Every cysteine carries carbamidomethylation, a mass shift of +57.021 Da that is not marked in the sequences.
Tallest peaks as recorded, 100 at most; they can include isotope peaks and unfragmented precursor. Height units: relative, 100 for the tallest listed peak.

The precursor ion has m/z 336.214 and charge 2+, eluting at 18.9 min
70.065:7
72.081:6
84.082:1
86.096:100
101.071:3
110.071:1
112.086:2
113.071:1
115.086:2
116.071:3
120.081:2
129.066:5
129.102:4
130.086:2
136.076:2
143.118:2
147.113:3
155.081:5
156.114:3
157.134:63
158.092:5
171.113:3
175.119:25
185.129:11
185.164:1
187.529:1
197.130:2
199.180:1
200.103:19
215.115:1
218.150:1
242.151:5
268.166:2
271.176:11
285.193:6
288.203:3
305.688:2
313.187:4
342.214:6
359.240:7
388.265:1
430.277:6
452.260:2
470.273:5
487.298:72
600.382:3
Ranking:
1) ALGAAIR (99%)
Formula: C29H54N10O8
Backbone bonds with an ion: 6 of 6
Protein: Nucleolar protein 5, putative (TGME49_205510, S8F8S4)
Protein positions: 97-103
Observed mass: 670.413 Da
Peak assignments:
mz,ion
86.096,immonium L/I
101.071,int GA-CO
112.086,immonium R-NH3
129.066,int GA
143.118,int LG-CO
157.134,a2
158.092,y1-NH3
171.113,int LG
175.119,y1
185.129,b2
200.103,int GAA
242.151,b3
271.176,y2-NH3
285.193,a4
288.203,y2
313.187,b4
342.214,y3-NH3
359.240,y3
430.277,y4
470.273,y5-NH3
487.298,y5
600.382,y6

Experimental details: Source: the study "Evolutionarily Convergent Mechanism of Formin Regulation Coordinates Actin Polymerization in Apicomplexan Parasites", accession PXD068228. The material is from Toxoplasma gondii ME49. The sample: strain: ME49; extract: in-gel tryptic digest. The proteins underwent trypsin digestion. Analysis was carried out on Orbitrap Eclipse.